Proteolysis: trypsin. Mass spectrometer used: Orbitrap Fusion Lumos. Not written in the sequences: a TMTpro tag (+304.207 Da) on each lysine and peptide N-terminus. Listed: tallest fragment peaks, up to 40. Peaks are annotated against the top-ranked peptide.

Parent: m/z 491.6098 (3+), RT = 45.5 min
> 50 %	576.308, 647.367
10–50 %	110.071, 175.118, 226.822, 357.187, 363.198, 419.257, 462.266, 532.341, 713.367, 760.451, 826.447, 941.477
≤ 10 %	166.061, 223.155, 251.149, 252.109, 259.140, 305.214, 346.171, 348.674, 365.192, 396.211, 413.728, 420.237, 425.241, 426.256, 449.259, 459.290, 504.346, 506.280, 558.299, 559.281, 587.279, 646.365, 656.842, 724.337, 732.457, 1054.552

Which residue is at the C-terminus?
R (arginine).

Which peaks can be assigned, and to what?
- 175.118: y1 +R
- 363.198: y3 +ST
- 462.266: y4 +V
- 576.308: y5 +N
- 713.367: y6 +H
- 357.187: y6++
- 826.447: y7 +L
- 413.728: y7++
- 941.477: y8 +D
- 1054.552: y9 +L
- 419.257: b1 +N
- 532.341: b2 +L
- 647.367: b3 +D
- 760.451: b4 +L
- 449.259: b5++ +H
- 506.280: b6++ +N
- 259.140: y2-NH3
- 346.171: y3-NH3
- 558.299: y5-H2O
- 559.281: y5-NH3
- 348.674: y6-NH3++
- 504.346: a2
- 732.457: a4
- 223.155: internal-LH-CO
- 251.149: internal-LH
- 252.109: internal-HN
- 365.192: internal-LHN
- 110.071: Imm-H
- 305.214: tag ion

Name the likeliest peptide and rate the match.
NLDLHNVSTR (0.99)

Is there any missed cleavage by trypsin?
No, none.